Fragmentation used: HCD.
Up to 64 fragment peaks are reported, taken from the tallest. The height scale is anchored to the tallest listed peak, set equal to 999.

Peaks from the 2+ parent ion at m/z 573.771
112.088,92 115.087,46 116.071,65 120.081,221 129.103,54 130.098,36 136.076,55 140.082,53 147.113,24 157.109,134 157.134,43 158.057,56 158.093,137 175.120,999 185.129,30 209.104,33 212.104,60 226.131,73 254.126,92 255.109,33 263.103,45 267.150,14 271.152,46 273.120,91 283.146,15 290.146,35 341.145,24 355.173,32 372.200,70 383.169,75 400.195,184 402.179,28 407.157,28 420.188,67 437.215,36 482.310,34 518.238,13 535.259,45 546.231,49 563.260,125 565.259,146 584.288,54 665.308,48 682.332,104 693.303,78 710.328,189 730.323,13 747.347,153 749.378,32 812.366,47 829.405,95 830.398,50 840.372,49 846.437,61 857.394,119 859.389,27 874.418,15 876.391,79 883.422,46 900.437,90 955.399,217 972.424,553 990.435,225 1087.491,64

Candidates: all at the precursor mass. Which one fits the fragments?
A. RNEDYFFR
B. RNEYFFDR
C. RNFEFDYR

Best fit: B
Ion matches (b and y): 7 for A, 13 for B and 5 for C.

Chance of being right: 0.99
Peak annotations: 175.120 y1; 290.146 y2; 437.215 y3; 584.288 y4; 747.347 y5; 876.391 y6; 990.435 y7; 271.152 b2; 400.195 b3; 563.260 b4; 710.328 b5; 857.394 b6; 972.424 b7; 157.109 y1-H2O; 158.093 y1-NH3; 273.120 y2-NH3; 420.188 y3-NH3; 730.323 y5-NH3; 254.126 b2-NH3; 383.169 b3-NH3; 546.231 b4-NH3; 693.303 b5-NH3; 840.372 b6-NH3; 955.399 b7-NH3; 372.200 a3; 682.332 a5; 829.405 a6; 565.259 p-NH3^2; 263.103 FD internal; 407.157 NEY internal; 112.088 Imm-R-NH3; 120.081 Imm-F; 136.076 Imm-Y